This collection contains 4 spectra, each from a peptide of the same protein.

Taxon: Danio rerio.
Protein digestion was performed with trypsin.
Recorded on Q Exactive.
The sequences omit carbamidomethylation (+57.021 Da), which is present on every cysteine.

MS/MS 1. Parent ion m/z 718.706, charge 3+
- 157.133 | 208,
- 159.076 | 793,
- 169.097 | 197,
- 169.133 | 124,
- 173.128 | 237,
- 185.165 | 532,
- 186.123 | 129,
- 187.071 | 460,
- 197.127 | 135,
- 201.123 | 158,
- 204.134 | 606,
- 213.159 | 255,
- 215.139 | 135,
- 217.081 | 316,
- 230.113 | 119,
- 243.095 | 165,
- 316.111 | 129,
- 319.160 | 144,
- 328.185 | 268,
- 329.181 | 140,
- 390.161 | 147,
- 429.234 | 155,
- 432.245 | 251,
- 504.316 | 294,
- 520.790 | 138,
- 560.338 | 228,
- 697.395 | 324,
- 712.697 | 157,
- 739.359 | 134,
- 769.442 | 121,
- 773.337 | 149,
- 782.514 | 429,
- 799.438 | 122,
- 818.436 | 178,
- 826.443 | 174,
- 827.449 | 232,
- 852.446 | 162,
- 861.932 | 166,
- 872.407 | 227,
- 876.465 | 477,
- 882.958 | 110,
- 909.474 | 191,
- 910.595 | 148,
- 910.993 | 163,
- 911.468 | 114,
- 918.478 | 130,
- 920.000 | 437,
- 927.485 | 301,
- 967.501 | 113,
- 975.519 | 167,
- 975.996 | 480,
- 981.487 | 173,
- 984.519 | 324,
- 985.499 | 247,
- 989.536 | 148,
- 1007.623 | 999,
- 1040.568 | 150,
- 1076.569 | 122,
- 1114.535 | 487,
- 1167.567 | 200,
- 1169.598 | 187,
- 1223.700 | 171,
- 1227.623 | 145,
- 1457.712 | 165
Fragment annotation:
204.134  y2
319.160  y3
432.245  y4
560.338  y5
697.395  y6
826.443  y7
927.485  y8
1040.568  y9
520.790  y9++
1169.598  y10
769.442  y13++
920.000  y16++
984.519  y17++
187.071  b2
316.111  b3
773.337  b7
872.407  b8
985.499  b9
1114.535  b10
1227.623  b11
1457.712  b13
861.932  b15++
918.478  b16++
975.996  b17++
186.123  y2-H2O
909.474  y8-H2O
818.436  y14-NH3++
910.993  y16-H2O++
975.519  y17-H2O++
159.076  a2
712.697  parent-H2O+++
185.165  VL-CO internal
197.127  LT-H2O internal
213.159  VL internal
215.139  LT internal
217.081  ES internal
Best match: DAESVDRVLELTEHKLDGK
Estimated confidence: confident

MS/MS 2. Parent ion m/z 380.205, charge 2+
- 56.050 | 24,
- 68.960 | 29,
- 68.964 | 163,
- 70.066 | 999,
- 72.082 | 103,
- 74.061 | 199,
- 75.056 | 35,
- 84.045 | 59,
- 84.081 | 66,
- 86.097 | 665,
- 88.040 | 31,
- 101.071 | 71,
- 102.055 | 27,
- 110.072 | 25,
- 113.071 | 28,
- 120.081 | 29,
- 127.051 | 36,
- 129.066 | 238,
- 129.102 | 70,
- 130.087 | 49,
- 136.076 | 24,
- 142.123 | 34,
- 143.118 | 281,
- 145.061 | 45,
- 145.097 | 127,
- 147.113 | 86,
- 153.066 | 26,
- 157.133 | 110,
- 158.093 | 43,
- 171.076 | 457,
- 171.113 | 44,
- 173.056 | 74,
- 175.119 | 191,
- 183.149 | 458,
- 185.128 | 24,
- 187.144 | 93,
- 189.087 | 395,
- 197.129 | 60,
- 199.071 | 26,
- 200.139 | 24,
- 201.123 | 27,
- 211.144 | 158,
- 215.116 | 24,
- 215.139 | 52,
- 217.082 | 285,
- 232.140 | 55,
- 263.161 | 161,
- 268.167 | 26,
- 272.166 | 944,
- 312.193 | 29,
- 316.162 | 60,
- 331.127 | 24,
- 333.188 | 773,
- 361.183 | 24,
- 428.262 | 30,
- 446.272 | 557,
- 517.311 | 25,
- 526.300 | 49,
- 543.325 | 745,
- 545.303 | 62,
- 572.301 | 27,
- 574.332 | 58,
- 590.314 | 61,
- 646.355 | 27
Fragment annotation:
175.119  y1
232.140  y2
333.188  y3
446.272  y4
543.325  y5
272.166  y5++
217.082  b2
158.093  y1-NH3
215.116  y2-NH3
316.162  y3-NH3
428.262  y4-H2O
526.300  y5-NH3
263.161  y5-H2O++
199.071  b2-H2O
74.061  a1
189.087  a2
183.149  PL-CO internal
187.144  LT-CO internal
197.129  LT-H2O internal
211.144  PL internal
215.139  LT internal
312.193  PLT internal
70.066  immonium P
86.097  immonium L/I
88.040  immonium D
Best match: TDPLTGR
Estimated confidence: confident

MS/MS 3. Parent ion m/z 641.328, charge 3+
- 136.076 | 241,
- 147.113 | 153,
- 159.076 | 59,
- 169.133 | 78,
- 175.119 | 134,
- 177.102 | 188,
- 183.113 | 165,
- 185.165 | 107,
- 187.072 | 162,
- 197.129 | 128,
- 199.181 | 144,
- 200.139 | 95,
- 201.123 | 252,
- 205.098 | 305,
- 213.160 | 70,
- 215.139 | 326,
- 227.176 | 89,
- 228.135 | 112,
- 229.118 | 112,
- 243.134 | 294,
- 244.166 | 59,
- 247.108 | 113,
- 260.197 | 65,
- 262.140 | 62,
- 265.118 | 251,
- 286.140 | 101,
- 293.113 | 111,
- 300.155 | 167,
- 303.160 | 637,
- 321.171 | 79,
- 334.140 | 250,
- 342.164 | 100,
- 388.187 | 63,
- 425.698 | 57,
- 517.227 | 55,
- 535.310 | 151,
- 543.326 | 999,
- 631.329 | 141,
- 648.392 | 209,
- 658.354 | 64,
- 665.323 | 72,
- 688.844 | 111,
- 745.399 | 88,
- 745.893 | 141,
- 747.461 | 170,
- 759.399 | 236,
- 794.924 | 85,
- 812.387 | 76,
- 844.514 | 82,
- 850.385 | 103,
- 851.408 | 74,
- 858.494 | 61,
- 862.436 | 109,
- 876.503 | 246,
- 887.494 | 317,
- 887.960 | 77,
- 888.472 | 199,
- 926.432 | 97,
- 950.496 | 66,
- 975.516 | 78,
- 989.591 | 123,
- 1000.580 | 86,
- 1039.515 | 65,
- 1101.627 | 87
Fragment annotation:
175.119  y1
543.326  y5
658.354  y6
759.399  y7
887.494  y8
1000.580  y9
1101.627  y10
631.329  y11++
688.844  y12++
794.924  y14++
887.960  y16++
205.098  b2
334.140  b3
177.102  a2
286.140  GEV internal
Best match: FGEVLDCTIKTDPLTGR
Estimated confidence: confident

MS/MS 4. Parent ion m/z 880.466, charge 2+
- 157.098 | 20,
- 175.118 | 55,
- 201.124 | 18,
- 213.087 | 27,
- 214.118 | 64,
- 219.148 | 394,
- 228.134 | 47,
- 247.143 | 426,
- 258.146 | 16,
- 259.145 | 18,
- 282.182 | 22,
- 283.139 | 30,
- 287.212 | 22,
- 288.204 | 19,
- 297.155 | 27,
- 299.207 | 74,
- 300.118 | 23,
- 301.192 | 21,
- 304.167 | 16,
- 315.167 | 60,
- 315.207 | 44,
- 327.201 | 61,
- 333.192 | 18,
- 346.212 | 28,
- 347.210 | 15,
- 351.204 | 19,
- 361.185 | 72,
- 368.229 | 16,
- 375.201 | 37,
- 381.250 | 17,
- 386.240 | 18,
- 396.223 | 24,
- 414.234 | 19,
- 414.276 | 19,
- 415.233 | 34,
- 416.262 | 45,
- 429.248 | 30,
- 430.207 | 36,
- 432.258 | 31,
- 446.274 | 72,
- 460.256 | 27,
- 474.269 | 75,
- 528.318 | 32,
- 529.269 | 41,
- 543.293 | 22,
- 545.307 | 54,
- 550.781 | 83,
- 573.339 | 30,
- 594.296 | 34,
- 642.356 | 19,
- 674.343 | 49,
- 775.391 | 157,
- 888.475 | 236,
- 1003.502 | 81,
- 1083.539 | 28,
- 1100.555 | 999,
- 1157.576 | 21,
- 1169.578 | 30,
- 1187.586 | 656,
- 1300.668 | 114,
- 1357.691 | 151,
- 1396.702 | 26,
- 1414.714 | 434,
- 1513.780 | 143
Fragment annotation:
175.118  y1
288.204  y2
416.262  y3
545.307  y4
674.343  y5
775.391  y6
888.475  y7
1003.502  y8
1100.555  y9
550.781  y9++
1187.586  y10
594.296  y10++
1300.668  y11
1357.691  y12
1414.714  y13
1513.780  y14
247.143  b2
346.212  b3
460.256  b5
573.339  b6
1169.578  y10-H2O
1396.702  y13-H2O
642.356  b7-H2O
219.148  a2
432.258  a5
157.098  VG internal
201.124  LS internal
213.087  PD internal
214.118  VGG internal
228.134  GGL internal
258.146  GLS internal
300.118  SPD internal
304.167  FVG internal
315.167  GGLS internal
327.201  VGGL internal
361.185  FVGG internal
Best match: VFVGGLSPDITEEQLR
Estimated confidence: confident

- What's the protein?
  Heterogeneous nuclear ribonucleoprotein D-like isoform X1 (hnrnpdl, A0AC58GJC7).

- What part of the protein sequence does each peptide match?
  FGEVLDCTIKTDPLTGR (53-69), TDPLTGR (63-69), DAESVDRVLELTEHKLDGK (80-98), VFVGGLSPDITEEQLR (117-132).

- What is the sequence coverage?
  Together they cover 52 out of 296 residues (18%).